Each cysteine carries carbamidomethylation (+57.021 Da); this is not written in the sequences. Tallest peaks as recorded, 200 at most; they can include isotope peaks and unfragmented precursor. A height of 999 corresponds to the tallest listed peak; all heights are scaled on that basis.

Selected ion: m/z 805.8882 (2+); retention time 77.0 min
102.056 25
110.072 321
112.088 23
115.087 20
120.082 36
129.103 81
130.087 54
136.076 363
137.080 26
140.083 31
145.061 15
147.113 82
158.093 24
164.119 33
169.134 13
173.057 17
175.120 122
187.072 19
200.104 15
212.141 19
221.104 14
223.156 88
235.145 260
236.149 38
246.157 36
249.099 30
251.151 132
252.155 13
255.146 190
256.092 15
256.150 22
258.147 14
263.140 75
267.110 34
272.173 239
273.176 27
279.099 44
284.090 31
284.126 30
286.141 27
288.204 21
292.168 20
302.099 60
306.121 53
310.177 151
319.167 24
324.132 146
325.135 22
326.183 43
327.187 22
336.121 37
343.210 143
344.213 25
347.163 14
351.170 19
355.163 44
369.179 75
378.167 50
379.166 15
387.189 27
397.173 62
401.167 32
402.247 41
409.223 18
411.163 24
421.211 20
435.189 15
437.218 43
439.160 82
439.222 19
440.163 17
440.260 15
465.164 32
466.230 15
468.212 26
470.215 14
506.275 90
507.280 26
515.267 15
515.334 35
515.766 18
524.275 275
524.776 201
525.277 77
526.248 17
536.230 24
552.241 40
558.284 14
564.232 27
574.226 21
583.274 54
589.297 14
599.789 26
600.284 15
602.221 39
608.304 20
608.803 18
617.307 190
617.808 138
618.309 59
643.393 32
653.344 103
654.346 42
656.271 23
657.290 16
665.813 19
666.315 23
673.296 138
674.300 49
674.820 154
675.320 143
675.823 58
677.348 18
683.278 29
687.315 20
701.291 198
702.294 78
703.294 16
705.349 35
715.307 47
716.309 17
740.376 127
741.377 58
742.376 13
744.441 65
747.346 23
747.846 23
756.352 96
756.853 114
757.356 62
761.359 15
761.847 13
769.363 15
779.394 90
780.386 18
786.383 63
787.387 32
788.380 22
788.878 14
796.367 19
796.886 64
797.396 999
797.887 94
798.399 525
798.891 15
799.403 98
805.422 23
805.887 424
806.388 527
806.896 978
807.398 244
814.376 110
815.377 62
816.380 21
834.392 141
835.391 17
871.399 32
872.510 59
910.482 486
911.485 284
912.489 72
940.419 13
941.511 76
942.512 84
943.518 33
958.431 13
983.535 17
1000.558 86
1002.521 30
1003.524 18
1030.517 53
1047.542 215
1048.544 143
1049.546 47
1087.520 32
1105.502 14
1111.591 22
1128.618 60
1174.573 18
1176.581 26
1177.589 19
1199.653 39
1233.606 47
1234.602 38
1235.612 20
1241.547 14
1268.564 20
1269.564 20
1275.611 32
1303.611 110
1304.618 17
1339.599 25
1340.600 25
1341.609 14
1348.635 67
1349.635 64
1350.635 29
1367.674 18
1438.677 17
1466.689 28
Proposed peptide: VYDGEHLGSFYAPR, very strong, 99%
PTMs: none
Calculated mass: 1609.7525 Da
Error: +5.8 ppm
Intensity explained: 79%
Bond coverage: 13 of 13
From protein: Thiosulfate sulfurtransferase (TST, Q16762)
Protein's organism: Homo sapiens
Fragment assignments:
Imm-E: 102.056
Imm-H: 110.072
Imm-R-NH3: 112.088
Imm-F: 120.082
Imm-Y: 136.076
Imm-Y isotope: 137.080
int GS: 145.061
y1-NH3: 158.093
int DG: 173.057
y1: 175.120
int GE: 187.072
int HL-CO: 223.156
a2: 235.145
a2 isotope: 236.149
int EH-H2O: 249.099
int HL: 251.151
int HL isotope: 252.155
y2-NH3: 255.146
y2-NH3 isotope: 256.150
int LGS: 258.147
b2: 263.140
int EH: 267.110
y2: 272.173
y2 isotope: 273.176
int YD: 279.099
int DGE-H2O: 284.090
int DGE: 302.099
int GEH-H2O: 306.121
int GEH: 324.132
int GEH isotope: 325.135
y3-NH3: 326.183
y3-NH3 isotope: 327.187
int YDG: 336.121
y3: 343.210
y3 isotope: 344.213
b3: 378.167
b4: 435.189
int GEHL: 437.218
int DGEH: 439.160
int DGEH isotope: 440.163
int YDGE: 465.164
y4: 506.275
y4 isotope: 507.280
y9-H2O++: 515.267
y9-NH3++: 515.766
y9++: 524.275
y9++ isotope: 524.776
y9++ 2nd isotope: 525.277
b5: 564.232
y11-H2O++: 608.304
y11-H2O++ isotope: 608.803
y11++: 617.307
y11++ isotope: 617.808
y11++ 2nd isotope: 618.309
y5: 653.344
y5 isotope: 654.346
y12-H2O++: 665.813
y12-H2O++ isotope: 666.315
a6: 673.296
a6 isotope: 674.300
y12++: 674.820
y12++ isotope: 675.320
y12++ 2nd isotope: 675.823
b6-H2O: 683.278
b6: 701.291
b6 isotope: 702.294
b6 2nd isotope: 703.294
y6: 740.376
y6 isotope: 741.377
y6 2nd isotope: 742.376
y13-H2O++: 747.346
y13-NH3++: 747.846
y13++: 756.352
y13++ isotope: 756.853
y13++ 2nd isotope: 757.356
a7: 786.383
a7 isotope: 787.387
b7-H2O: 796.367
precursor-H2O++: 796.886
y7: 797.396
y7 isotope: 798.399
y7 2nd isotope: 799.403
precursor++: 805.887
precursor++ isotope: 806.388
precursor++ 2nd isotope: 806.896
precursor++ 3rd isotope: 807.398
b7: 814.376
b7 isotope: 815.377
b7 2nd isotope: 816.380
b8: 871.399
y8: 910.482
y8 isotope: 911.485
y8 2nd isotope: 912.489
b9-H2O: 940.419
b9: 958.431
y9-NH3: 1030.517
y9: 1047.542
y9 isotope: 1048.544
y9 2nd isotope: 1049.546
b10: 1105.502
y10: 1176.581
y10 isotope: 1177.589
y11: 1233.606
y11 isotope: 1234.602
y11 2nd isotope: 1235.612
b11: 1268.564
b11 isotope: 1269.564
b12: 1339.599
b12 isotope: 1340.600
b12 2nd isotope: 1341.609
y12: 1348.635
y12 isotope: 1349.635
y12 2nd isotope: 1350.635

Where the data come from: The sample comes from Homo sapiens. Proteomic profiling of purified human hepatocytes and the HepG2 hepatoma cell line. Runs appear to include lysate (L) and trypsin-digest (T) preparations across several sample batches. Recorded for this sample: method: Q Exactive, LC-MS/MS. Fragment ions were generated by HCD.